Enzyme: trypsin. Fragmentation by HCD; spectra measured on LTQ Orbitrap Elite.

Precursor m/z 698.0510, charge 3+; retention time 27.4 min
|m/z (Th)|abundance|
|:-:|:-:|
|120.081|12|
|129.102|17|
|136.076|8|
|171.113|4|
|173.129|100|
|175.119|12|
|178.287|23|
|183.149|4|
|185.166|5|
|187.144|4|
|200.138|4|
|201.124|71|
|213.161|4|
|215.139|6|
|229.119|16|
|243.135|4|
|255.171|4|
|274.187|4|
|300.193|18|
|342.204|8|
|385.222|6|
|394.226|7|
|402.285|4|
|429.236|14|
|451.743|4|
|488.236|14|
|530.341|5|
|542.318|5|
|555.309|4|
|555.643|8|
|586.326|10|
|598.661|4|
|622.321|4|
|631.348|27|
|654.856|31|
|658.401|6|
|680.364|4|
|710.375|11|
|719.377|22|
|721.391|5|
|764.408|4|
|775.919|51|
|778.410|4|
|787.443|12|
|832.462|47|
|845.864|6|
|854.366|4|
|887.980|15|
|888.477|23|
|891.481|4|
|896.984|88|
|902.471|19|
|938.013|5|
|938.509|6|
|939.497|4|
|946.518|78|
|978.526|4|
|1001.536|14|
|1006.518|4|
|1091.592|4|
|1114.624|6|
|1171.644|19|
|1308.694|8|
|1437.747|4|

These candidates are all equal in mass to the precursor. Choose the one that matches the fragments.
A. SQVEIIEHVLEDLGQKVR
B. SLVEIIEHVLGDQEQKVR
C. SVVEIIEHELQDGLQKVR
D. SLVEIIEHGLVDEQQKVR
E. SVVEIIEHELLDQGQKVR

Best fit: D
Totals of matched b and y ions: 4 for A, 22 for B, 4 for C, 26 for D and 4 for E.

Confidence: 0.99
Labelled peaks:
y1	175.119
y2	274.187
y3	402.285
y4	530.341
y5	658.401
y6	787.443
y6²⁺	394.226
y7	902.471
y7²⁺	451.743
y8	1001.536
y9	1114.624
y10	1171.644
y10²⁺	586.326
y11	1308.694
y11²⁺	654.856
y12	1437.747
y12²⁺	719.377
y13²⁺	775.919
y14²⁺	832.462
y15²⁺	896.984
y16²⁺	946.518
y16³⁺	631.348
b2	201.124
b3	300.193
b4	429.236
b5	542.318
b9	978.526
y6-H2O²⁺	385.222
y12-H2O²⁺	710.375
y15-H2O²⁺	887.980
y15-NH3²⁺	888.477
y16-NH3²⁺	938.013
a2	173.129
internal GL	171.113
internal LV-CO	185.166
internal LV	213.161
internal EI-CO	215.139
internal VE	229.119
internal EI	243.135
internal LVE	342.204
y16-NH3²⁺ isotope	938.509